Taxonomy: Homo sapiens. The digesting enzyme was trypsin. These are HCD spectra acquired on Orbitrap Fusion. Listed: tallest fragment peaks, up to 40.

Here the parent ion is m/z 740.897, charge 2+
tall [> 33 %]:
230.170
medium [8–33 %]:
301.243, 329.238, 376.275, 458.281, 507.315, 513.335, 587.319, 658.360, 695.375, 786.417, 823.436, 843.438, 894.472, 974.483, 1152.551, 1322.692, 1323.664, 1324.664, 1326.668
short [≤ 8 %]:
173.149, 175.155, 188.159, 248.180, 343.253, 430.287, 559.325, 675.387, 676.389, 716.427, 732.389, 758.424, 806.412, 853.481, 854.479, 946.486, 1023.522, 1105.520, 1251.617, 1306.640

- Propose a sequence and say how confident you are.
  (+229.16)-VEEAQGMMK(+229.16) - 99%

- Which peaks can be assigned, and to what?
  * 376.275 = y1 +K(+229.16)
* 507.315 = y2 +M
* 695.375 = y4 +GM
* 823.436 = y5 +Q
* 894.472 = y6 +A
* 1023.522 = y7 +E
* 1152.551 = y8 +E
* 329.238 = b1 +(+229.16)-V
* 458.281 = b2 +E
* 587.319 = b3 +E
* 658.360 = b4 +A
* 786.417 = b5 +Q
* 843.438 = b6 +G
* 974.483 = b7 +M
* 1105.520 = b8 +M
* 806.412 = y5-NH3
* 301.243 = a1
* 430.287 = a2
* 559.325 = a3
* 758.424 = a5
* 946.486 = a7
* 732.389 = prec-NH3 2+
* 230.170 = tag ion

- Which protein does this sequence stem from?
  Luc7-like protein 3 (LUC7L3, O95232), residues 152 to 160.

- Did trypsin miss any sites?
  No missed cleavages.

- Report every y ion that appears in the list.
  y1, y2, y4, y5, y6, y7 and y8.

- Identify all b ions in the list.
  b1, b2, b3, b4, b5, b6, b7 and b8.